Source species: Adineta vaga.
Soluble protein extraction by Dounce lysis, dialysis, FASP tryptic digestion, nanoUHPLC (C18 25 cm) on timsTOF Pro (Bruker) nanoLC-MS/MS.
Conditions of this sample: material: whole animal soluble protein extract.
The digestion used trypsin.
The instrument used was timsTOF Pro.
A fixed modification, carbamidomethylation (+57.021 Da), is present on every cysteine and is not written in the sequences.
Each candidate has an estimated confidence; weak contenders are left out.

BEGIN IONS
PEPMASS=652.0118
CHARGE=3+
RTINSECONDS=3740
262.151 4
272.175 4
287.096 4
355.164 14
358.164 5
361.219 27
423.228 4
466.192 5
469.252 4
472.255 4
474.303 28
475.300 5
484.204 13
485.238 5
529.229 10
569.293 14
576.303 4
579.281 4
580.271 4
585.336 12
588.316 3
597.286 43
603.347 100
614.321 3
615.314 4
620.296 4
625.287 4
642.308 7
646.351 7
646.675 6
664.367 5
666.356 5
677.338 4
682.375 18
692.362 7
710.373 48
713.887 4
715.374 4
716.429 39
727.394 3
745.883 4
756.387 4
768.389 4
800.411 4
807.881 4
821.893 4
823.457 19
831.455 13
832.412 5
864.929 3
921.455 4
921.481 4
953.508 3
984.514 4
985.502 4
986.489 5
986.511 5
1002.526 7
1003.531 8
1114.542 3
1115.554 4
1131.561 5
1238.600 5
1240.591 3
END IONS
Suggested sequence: [Gln->pyro-Glu]-QKDELILEGNDIELVSR - 99%
Monoisotopic mass: 1953.0055 Da
Precursor mass error: +4.1 ppm
Explained intensity: 74%
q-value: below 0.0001
Measured neutral mass: 1953.014 Da
Peak annotations: 262.151 = y_2+, 361.219 = y_3+, 474.303 = y_4+, 603.347 = y_5+, 716.429 = y_6+, 831.455 = y_7+, 1002.526 = y_9+, 1131.561 = y_10+, 355.164 = b_3+, 484.204 = b_4+, 597.286 = b_5+, 710.373 = b_6+, 823.457 = b_7+, 1238.600 = b_11+, 585.336 = y_5-H2O+, 984.514 = y_9-H2O+, 985.502 = y_9-NH3+, 1114.542 = y_10-NH3+, 614.321 = y_11-NH3++, 727.394 = y_13-NH3++, 466.192 = b_4-H2O+, 579.281 = b_5-H2O+, 692.362 = b_6-H2O+, 569.293 = a_5+, 682.375 = a_6+, 358.164 = int. DEL, 1003.531 = y_9+ 13C, 1115.554 = y_10-NH3+ 13C